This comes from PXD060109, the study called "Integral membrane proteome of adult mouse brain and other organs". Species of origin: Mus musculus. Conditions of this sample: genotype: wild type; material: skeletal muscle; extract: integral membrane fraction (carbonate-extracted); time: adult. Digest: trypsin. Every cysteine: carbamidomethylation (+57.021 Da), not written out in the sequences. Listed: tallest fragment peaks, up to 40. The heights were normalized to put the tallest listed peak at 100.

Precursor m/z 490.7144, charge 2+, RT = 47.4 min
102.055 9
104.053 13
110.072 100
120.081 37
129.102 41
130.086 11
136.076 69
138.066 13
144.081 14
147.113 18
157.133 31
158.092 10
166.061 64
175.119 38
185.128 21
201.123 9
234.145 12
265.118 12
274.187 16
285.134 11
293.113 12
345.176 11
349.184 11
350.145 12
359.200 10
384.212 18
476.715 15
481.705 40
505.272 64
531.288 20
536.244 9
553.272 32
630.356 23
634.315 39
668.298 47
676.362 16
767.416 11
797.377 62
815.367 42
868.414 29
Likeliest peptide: (fo)-HFDQSYR (fairly high)
Calculated monoisotopic mass: 979.4148 Da
Backbone bonds with an ion: 4 of 6
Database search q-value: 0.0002
Explained peaks: y1 (175.119), y4 (553.272), y5 (668.298), y6 (815.367), b1 (166.061), y1-NH3 (158.092), y4-NH3 (536.244), a1 (138.066), a2 (285.134), precursor-H2O^2 (481.705), H immonium (110.072), F immonium (120.081), Y immonium (136.076)